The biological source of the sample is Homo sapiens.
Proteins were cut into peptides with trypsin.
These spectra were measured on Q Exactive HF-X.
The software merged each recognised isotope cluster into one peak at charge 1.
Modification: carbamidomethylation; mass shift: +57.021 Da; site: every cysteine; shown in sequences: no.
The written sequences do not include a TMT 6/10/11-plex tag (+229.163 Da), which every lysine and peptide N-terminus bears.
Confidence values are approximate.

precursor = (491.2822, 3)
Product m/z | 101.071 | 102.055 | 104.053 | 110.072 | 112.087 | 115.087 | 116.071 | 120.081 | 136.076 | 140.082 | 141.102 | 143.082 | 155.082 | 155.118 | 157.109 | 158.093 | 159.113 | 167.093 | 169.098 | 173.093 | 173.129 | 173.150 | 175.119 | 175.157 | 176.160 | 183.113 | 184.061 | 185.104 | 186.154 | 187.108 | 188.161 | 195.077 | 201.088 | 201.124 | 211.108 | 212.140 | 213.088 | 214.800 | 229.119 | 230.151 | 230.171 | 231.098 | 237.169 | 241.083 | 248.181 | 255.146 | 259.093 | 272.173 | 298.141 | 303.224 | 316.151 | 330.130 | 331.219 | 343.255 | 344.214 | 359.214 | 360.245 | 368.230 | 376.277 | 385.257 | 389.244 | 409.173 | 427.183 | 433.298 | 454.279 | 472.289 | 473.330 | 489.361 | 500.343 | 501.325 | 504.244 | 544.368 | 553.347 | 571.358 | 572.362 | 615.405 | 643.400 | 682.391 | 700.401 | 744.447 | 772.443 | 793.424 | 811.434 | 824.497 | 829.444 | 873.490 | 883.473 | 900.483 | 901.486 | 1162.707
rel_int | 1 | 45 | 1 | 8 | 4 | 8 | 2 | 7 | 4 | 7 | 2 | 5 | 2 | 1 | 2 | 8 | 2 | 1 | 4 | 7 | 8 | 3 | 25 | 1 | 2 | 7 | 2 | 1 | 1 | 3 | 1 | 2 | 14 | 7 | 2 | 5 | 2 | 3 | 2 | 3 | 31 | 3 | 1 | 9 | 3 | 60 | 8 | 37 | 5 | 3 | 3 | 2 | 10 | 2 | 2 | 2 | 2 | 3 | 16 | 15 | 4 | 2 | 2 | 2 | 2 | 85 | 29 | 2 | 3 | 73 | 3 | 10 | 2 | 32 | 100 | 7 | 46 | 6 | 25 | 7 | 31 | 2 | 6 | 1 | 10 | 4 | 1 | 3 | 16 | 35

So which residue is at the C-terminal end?
R, that is, arginine.

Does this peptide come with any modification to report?
No, nothing to report.

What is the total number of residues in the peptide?
A total of 12 residues.

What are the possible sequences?
- TGIAAEEVSLPR [99%]

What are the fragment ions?
imm(E) 102.055, imm(R-NH3) 112.087, int. AA-CO 115.087, int. AA 143.082, y1-H2O 157.109, y1-NH3 158.093, int. VS-CO 159.113, int. VS-H2O 169.098, int. AE-CO 173.093, int. SL-CO 173.129, y1 175.119, int. SL-H2O 183.113, int. VS 187.108, int. AE 201.088, int. SL 201.124, int. EV-H2O 211.108, int. EV 229.119, cleaved tag 230.171, int. EE-CO 231.098, int. EE-H2O 241.083, y2-NH3 255.146, int. EE 259.093, y2 272.173, int. EVS-H2O 298.141, a1 303.224, int. EVS 316.151, int. AEE 330.130, b1 331.219, a2 360.245, y3-NH3 368.230, y3 385.257, y4-H2O 454.279, y4 472.289, a3 473.330, b3 501.325, a4 544.368, y5-H2O 553.347, y5 571.358, b4 572.362, a5 615.405, b5 643.400, y6-H2O 682.391, y6 700.401, a6 744.447, b6 772.443, y7-H2O 811.434, y7 829.444, a7 873.490, b7-H2O 883.473, y8 900.483, b7 901.486

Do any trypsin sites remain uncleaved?
None present.

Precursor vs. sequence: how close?
Calculation gives m/z 491.2821, hence an error of +0.2 ppm.

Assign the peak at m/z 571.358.
For m/z 571.358, the assignment is y5: the last 5 residues (VSLPR), charge 1+.